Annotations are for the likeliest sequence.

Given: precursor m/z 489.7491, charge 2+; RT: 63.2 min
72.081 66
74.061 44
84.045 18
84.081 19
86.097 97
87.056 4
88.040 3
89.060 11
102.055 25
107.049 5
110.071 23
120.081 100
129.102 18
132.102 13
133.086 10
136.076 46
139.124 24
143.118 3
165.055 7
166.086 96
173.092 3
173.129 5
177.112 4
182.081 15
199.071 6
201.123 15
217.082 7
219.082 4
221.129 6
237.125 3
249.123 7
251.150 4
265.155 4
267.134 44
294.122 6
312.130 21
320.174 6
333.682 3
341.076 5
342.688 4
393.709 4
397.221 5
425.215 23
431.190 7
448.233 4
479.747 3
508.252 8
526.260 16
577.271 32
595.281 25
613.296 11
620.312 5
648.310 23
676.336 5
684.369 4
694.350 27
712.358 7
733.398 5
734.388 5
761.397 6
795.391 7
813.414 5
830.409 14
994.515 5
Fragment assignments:
y1 166.086
y2 267.134
b3 312.130
b4 425.215
b5 526.260
b6 613.296
b7 712.358
b8 813.414
y2-H2O 249.123
y7-H2O++ 393.709
b3-H2O 294.122
b5-H2O 508.252
b6-H2O 595.281
b7-H2O 694.350
b8-H2O 795.391
a4 397.221
a7 684.369
internal VT-CO 173.129
internal VT 201.123
internal HL 251.150
immonium V 72.081
immonium T 74.061
immonium L/I 86.097
immonium H 110.071
immonium F 120.081
Hits:
1. SSHLTSVTF 99%
Modified residues: none; Molecular formula: C43H67N11O15; Calculated monoisotopic mass: 977.4818 Da; Precursor mass error: +1.9 ppm; Intensity explained: 63%; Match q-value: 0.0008; Protein's organism: Homo sapiens

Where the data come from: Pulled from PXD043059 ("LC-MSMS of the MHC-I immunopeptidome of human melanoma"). This sample is of Homo sapiens origin. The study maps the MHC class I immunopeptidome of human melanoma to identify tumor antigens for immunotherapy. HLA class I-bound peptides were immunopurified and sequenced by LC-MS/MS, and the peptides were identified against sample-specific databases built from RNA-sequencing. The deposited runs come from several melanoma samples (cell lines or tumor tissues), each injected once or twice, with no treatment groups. The sample: extract: MHC class I immunoprecipitated peptides. No enzymatic digestion preceded the measurement of these peptides. The instrument in this experiment was orbitrap.